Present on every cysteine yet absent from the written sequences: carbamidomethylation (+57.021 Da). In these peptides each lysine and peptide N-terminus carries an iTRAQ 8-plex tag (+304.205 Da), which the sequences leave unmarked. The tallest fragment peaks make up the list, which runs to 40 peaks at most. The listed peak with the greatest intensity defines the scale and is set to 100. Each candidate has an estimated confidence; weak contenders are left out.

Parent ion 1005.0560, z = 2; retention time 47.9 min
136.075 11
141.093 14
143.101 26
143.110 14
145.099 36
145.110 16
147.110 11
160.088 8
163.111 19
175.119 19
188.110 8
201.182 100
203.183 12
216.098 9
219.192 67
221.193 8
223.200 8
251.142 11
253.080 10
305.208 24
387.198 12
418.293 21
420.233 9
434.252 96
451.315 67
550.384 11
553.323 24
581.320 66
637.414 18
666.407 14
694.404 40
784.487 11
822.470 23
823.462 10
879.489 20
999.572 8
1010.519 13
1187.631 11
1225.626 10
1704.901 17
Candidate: EFIQGMSQFSVK
Est. probability: 99%
Calculated mass: 2008.0913 Da
Precursor error: +3.1 ppm
Matched intensity: 47%
Cleavages seen: 10 of 11
Source protein: Calcineurin subunit B (C7M84_003325, A0A3R7QTN8)
Protein's organism: Penaeus vannamei
Observed mass: 2008.097 Da
Residues the ladder does not order: S7-Q8
What each peak is: 451.32 = y_1+ +K; 550.38 = y_2+ +V; 637.41 = y_3+ +S; 784.49 = y_4+ +F; 999.57 = y_6+ +SQ; 1187.63 = y_8+ +GM; 434.25 = b_1+ +E; 581.32 = b_2+ +F; 694.40 = b_3+ +I; 822.47 = b_4+ +Q; 879.49 = b_5+ +G; 1010.52 = b_6+ +M; 1225.63 = b_8+ +SQ; 553.32 = a_2+; 666.41 = a_3+; 216.10 = internal SQ

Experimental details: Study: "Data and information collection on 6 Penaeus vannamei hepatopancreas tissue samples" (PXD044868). Sampled organism(s): Penaeus vannamei. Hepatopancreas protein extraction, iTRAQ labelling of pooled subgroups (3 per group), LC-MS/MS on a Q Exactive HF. The proteins underwent trypsin digestion. What were the spectra measured on? Q Exactive HF.